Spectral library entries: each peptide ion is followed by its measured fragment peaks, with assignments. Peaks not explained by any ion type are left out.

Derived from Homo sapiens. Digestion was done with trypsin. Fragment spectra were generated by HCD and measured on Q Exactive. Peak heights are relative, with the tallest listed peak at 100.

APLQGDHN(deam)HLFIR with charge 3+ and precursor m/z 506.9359
pic 120.0815 / 100 = immonium F
pic 141.1030 / 21 = a2
pic 158.0936 / 16 = y1-NH3
pic 169.0988 / 20 = b2
pic 175.1199 / 64 = y1
pic 288.2053 / 6 = y2
pic 343.2132 / 20 = y5++
pic 435.2755 / 6 = y3
pic 483.2561 / 7 = y12+++
pic 548.3577 / 16 = y4
pic 610.3122 / 7 = y10-H2O++
pic 610.7995 / 9 = y10-NH3++
pic 675.8589 / 7 = y11++
pic 685.4186 / 31 = y5
pic 800.4433 / 8 = y6
Certainty: probable